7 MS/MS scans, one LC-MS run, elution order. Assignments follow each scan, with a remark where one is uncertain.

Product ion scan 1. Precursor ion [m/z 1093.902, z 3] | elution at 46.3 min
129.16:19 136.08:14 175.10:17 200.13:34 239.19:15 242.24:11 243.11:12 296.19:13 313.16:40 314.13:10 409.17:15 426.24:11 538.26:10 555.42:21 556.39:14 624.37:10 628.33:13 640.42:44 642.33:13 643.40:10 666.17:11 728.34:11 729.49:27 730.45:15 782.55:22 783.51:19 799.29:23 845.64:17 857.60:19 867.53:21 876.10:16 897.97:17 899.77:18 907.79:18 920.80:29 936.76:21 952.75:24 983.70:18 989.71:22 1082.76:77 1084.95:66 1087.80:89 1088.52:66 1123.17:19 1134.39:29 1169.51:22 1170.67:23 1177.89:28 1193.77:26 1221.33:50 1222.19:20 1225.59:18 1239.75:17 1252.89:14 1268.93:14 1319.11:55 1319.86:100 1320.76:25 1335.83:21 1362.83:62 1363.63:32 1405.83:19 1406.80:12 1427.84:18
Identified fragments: [(729.49, "y7"), (857.60, "y8 +K"), (1193.77, "y11 +AQH"), (1405.83, "y13 +PD"), (1082.76, "y20^2"), (1177.89, "y22^2 +SC"), (1221.33, "y23^2 +S"), (1319.11, "y25^2 +PV"), (1362.83, "y26^2 +S"), (989.71, "y28^3 +LE"), (200.13, "b2 +QA"), (313.16, "b3 +I"), (426.24, "b4 +L"), (555.42, "b5 +E"), (642.33, "b6 +S"), (129.16, "y1-H2O"), (296.19, "b3-NH3"), (409.17, "b4-NH3"), (538.26, "b5-NH3"), (624.37, "b6-H2O"), (1134.39, "y21^2 or b22-H2O^2"), (1087.80, "precursor-H2O^3"), (730.45, "y7+i"), (1406.80, "y13+i")]
Likeliest peptide: QAILESPVSSCPPELANHPDAQHKPGTILTK as its M+1 isotope (90%)
Matched intensity: 44%
Backbone bonds with an ion: 12 of 30

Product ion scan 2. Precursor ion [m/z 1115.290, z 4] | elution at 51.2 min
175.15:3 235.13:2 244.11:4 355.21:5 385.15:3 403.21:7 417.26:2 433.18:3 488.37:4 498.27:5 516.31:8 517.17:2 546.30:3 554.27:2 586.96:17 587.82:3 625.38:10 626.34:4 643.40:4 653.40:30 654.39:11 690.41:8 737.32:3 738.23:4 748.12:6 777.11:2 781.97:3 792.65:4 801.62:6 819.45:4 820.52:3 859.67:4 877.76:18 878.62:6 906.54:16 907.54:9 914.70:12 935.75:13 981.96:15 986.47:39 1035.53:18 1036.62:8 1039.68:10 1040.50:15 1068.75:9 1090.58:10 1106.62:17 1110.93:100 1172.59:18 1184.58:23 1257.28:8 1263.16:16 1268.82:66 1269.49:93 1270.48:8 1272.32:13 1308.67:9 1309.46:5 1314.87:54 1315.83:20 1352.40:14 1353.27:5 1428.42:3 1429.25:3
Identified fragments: [(175.15, "y1 +R"), (433.18, "y4 +GNS"), (546.30, "y5 +L"), (690.41, "y7 +GS"), (819.45, "y8 +E"), (906.54, "y9 +S"), (1035.53, "y10 +E"), (1172.59, "y11 +H"), (586.96, "y11^2"), (643.40, "y12^2 +L"), (737.32, "y14^2 +TS"), (914.70, "y17^2 +PEQ"), (1039.68, "y19^2 +YS"), (1352.40, "y25^2"), (1268.82, "y34^3"), (403.21, "b4"), (516.31, "b5 +I"), (653.40, "b6 +H"), (877.76, "b15^2"), (1184.58, "b31^3"), (244.11, "y2-H2O"), (385.15, "b4-H2O"), (498.27, "b5-H2O"), (1269.49, "b34-H2O^3"), (488.37, "a5"), (625.38, "a6"), (517.17, "b5+i"), (654.39, "b6+i"), (907.54, "y9+i"), (1036.62, "y10+i")]
Likeliest peptide: VSDTIHPNNYLIRTEPEQGTLYSPEQTSLHESEGSLGNSR as its M+2 isotope (70%); VSDTIHPN(+0.98)NYLIRTEPEQGTLYSPEQTSLHESEGSLGNSR as its M+1 isotope (5%); VSDTIHPNN(+0.98)YLIRTEPEQGTLYSPEQTSLHESEGSLGNSR as its M+1 isotope (5%); none of these (20%)

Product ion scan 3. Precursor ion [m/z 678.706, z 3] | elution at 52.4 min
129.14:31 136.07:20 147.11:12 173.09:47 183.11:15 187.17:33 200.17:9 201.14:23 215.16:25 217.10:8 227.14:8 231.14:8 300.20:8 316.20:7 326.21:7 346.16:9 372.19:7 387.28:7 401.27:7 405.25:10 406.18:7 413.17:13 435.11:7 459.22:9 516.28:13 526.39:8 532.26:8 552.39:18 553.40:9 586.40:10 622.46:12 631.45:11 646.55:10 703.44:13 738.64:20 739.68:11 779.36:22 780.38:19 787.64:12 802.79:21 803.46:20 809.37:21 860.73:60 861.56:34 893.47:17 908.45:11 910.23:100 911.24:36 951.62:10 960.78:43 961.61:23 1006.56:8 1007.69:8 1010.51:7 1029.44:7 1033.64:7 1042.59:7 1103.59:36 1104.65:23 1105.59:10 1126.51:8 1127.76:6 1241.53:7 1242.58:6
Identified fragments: [(147.11, "y1 +K"), (413.17, "y3 +HE"), (526.39, "y4 +L"), (809.37, "y7 +GPE"), (405.25, "y7^2"), (908.45, "y8 +V"), (738.64, "y14^2"), (860.73, "y16^2 +DE"), (910.23, "y17^2 +V"), (960.78, "y18^2 +T"), (215.16, "b2 +LT"), (129.14, "y1-H2O"), (951.62, "y18-H2O^2"), (187.17, "a2"), (401.27, "a4")]
Likeliest peptide: LTVDEAVRAGLVGPELHEK as its M+1 isotope (99%)
Matched intensity: 38%
Backbone bonds with an ion: 9 of 18

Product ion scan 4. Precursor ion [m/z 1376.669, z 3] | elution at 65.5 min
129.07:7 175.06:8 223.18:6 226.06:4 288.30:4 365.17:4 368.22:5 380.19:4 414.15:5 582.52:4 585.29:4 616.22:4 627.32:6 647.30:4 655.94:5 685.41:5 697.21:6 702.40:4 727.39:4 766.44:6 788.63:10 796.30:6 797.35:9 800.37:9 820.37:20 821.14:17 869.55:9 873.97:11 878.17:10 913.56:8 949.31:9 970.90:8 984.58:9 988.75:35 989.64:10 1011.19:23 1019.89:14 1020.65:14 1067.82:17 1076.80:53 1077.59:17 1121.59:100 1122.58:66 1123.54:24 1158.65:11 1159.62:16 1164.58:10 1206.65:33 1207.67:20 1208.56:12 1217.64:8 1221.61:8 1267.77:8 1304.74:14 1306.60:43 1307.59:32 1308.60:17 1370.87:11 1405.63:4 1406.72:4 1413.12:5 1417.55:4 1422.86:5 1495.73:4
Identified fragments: [(365.17, "y3 +MSK"), (585.29, "y5 +GY"), (800.37, "y7 +TN"), (913.56, "y8 +I"), (1495.73, "y14"), (988.75, "y19^2"), (1417.55, "y27^2"), (1121.59, "y32^3"), (380.19, "b3 +SYE"), (766.44, "b7"), (820.37, "b15^2"), (984.58, "b18^2 +DTI"), (1019.89, "b19^2 +A"), (1076.80, "b20^2 +I"), (788.63, "b22^3 +PN"), (129.07, "y1-H2O"), (1011.19, "b19-H2O^2"), (223.18, "a2")]
Likeliest peptide: SYENKSGETQAVDKTDTIAIPNGVITSSSGYITNGYMSK as its M+1 isotope (65%); SYENKSGETQAVDKTDTIAIPN(+0.98)GVITSSSGYITNGYMSK (15%); SYENKSGETQAVDKTDTIAIPNGVITSSSGYITN(+0.98)GYMSK (5%)

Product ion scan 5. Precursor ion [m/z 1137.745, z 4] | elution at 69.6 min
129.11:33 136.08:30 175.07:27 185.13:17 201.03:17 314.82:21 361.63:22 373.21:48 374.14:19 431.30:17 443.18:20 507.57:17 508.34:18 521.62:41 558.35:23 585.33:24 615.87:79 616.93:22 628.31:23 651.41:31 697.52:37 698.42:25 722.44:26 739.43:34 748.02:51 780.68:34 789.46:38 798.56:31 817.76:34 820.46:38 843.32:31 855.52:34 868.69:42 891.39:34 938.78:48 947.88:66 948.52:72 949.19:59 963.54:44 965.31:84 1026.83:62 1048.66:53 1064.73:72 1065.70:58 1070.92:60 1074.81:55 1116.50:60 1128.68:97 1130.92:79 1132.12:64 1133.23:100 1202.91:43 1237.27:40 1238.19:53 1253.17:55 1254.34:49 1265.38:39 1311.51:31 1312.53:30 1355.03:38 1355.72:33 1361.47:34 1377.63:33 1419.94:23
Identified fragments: [(175.07, "y1 +R"), (431.30, "y3 +QQ"), (1311.51, "y21^2"), (1355.03, "y22^2 +S"), (1419.94, "y23^2 +E"), (373.21, "b3 +RTD"), (585.33, "b5 +PD"), (722.44, "b6 +H"), (361.63, "b6^2"), (443.18, "b7^2 +Y"), (507.57, "b8^2 +E"), (558.35, "b9^2 +T"), (615.87, "b10^2 +D"), (697.52, "b11^2 +Y"), (748.02, "b12^2 +T"), (798.56, "b13^2 +T"), (855.52, "b15^2 +GG"), (963.54, "b17^2 +ES"), (1265.38, "b22^2"), (129.11, "a1"), (1133.23, "precursor-H2O^4"), (136.08, "imm Y")]
Likeliest peptide: RTDPDHYETDYTTGGESCEELEEDWVREYPPITSDQQR as its M+1 isotope (99%)
Matched intensity: 30%
Backbone bonds with an ion: 16 of 37

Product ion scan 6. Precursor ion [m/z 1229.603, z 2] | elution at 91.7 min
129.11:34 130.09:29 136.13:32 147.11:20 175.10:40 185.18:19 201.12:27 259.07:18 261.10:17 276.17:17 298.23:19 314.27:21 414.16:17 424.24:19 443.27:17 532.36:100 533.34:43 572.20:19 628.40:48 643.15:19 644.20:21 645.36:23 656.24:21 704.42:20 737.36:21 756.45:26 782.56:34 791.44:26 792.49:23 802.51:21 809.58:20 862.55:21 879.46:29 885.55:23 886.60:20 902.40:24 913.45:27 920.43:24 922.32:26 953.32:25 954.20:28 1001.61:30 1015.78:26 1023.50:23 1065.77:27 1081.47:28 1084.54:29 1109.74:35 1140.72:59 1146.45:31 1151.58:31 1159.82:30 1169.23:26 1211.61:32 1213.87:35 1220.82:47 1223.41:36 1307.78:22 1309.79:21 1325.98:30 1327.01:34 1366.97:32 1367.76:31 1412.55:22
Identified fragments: [(175.10, "y1 +R"), (532.36, "y4 +PFL"), (645.36, "y5 +I"), (782.56, "y6 +H"), (1140.72, "y9 +QDD"), (1366.97, "y11 +II"), (953.32, "y16^2"), (920.43, "b7"), (902.40, "b7-H2O"), (879.46, "y15^2 or y7-H2O"), (533.34, "y4+i")]
Likeliest peptide: YFQNFGYGNIIQDDHIPFLR as its M+1 isotope (65%); none of these (35%)

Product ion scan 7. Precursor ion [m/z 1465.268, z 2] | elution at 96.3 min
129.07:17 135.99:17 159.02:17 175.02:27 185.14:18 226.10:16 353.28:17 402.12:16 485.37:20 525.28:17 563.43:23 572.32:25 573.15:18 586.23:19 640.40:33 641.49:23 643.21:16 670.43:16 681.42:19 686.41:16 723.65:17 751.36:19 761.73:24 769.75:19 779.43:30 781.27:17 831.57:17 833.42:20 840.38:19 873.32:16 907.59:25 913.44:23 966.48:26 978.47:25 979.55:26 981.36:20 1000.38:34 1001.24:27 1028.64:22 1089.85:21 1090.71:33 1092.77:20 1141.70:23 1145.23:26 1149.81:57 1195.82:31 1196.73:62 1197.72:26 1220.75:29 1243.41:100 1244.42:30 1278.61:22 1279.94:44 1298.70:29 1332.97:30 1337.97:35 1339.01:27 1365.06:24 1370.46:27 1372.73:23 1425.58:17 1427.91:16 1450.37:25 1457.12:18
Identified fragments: [(175.02, "y1 +R"), (402.12, "y3 +NL"), (572.32, "y5 +GI"), (686.41, "y6 +N"), (833.42, "y7 +F"), (1279.94, "y23^2"), (779.43, "b8"), (907.59, "b9 +Q"), (978.47, "b10 +A"), (1298.70, "y11-H2O"), (353.28, "b4-H2O"), (751.36, "a8"), (135.99, "imm Y")]
Likeliest peptide: VTLGSIAHQAGLEYGDQLLEFNGINLR as its M+1 isotope (75%); none of these (25%)

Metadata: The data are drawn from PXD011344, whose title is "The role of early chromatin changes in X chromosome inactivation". organism=Mus musculus. Sample conditions: strain: TX1072 female embryonic stem cell line or derived clone; material: embryonic stem cell nuclear extract; extract: anti-FLAG immunoprecipitation, on-bead digest. Proteins were proteolysed with trypsin. Fragmentation: HCD; instrument: Orbitrap Fusion. Fragment masses are of low resolution, good to about 0.5 m/z.